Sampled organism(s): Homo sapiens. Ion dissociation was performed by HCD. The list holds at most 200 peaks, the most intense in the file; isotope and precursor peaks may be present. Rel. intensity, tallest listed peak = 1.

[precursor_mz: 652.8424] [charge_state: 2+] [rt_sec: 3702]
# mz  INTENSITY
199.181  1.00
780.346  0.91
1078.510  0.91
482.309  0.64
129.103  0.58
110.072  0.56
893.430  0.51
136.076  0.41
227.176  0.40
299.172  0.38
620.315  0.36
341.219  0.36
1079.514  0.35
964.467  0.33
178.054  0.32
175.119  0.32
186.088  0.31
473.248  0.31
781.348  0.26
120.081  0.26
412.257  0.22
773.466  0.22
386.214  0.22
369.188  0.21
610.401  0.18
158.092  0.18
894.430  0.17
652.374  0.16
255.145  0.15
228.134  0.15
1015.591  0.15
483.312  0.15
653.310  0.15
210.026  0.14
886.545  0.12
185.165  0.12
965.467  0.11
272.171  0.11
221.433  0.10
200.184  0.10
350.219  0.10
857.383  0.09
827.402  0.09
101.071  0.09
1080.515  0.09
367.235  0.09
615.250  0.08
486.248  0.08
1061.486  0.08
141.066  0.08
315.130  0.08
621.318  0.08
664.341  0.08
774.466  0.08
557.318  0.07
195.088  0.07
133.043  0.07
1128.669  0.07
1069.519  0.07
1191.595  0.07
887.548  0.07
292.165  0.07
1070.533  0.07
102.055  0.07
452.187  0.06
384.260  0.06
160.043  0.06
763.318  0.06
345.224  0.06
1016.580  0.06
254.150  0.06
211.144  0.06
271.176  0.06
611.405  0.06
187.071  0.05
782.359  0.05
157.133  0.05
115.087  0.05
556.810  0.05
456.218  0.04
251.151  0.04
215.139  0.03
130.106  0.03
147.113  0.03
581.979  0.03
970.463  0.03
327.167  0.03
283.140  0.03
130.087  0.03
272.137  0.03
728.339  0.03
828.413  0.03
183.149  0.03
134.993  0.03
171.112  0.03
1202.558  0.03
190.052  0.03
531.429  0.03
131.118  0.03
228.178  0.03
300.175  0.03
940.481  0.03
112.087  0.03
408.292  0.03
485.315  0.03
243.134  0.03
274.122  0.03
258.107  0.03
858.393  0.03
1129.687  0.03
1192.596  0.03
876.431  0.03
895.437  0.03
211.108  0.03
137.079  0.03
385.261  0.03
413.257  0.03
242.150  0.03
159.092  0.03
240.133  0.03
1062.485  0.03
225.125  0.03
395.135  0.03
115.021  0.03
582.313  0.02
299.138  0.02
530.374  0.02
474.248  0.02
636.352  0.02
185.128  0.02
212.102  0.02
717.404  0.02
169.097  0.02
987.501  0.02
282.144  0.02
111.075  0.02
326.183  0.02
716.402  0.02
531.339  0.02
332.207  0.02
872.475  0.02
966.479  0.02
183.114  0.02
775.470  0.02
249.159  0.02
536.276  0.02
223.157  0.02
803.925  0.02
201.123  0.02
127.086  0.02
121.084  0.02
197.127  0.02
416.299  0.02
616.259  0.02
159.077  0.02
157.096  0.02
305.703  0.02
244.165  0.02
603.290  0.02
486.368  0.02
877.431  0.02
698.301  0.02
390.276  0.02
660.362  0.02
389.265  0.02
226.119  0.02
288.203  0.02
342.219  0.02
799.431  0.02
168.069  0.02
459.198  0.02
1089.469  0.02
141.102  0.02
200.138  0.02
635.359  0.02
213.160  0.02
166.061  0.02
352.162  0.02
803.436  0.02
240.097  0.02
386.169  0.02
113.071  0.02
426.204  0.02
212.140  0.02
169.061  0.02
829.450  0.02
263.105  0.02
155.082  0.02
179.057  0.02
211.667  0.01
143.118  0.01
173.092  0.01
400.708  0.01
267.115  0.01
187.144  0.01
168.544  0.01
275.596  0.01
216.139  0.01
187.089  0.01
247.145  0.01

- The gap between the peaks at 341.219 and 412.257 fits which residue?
  Gap of 71.038 observed, consistent with residue mass 71.037 for alanine (A).

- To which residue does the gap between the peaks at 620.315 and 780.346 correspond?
  A difference of 160.031 is observed; it matches cysteine (C) with carbamidomethylation, residue mass 160.031.

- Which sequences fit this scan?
  1) IINALC[Carbamidomethyl]FSPNR (99%)

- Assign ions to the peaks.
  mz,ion
112.087,R-NH3 immonium
120.081,F immonium
121.084,F immonium iso1
133.043,C(cam) immonium
157.133,int AL-CO
158.092,y1-NH3
175.119,y1
185.128,int AL
186.088,int NA
187.089,int NA iso1
199.181,a2
200.138,int IN-CO
200.184,a2 iso1
212.102,int PN
227.176,b2
228.134,int IN
228.178,b2 iso1
272.137,y2-NH3
274.122,int LC[Carbamidomethyl]
299.138,int SPN
299.172,int INA
300.175,int INA iso1
341.219,b3
342.219,b3 iso1
369.188,y3-NH3
384.260,a4
385.261,a4 iso1
386.214,y3
412.257,b4
413.257,b4 iso1
456.218,y4-NH3
473.248,y4
474.248,y4 iso1
603.290,y5-NH3
620.315,y5
621.318,y5 iso1
763.318,y6-NH3
780.346,y6
781.348,y6 iso1
893.430,y7
894.430,y7 iso1
895.437,y7 iso2
964.467,y8
965.467,y8 iso1
966.479,y8 iso2
1061.486,y9-NH3
1062.485,y9-NH3 iso1
1078.510,y9
1079.514,y9 iso1
1080.515,y9 iso2
1191.595,y10
1192.596,y10 iso1

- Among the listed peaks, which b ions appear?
  b2, b3 and b4.

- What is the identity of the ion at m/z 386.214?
  The ion y3 gives the peak at m/z 386.214; it corresponds to the last 3 residues (PNR), charge 1+.

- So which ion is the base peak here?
  m/z 199.181 is identified as a2, representing the first 2 residues (II), charge 1+, minus CO.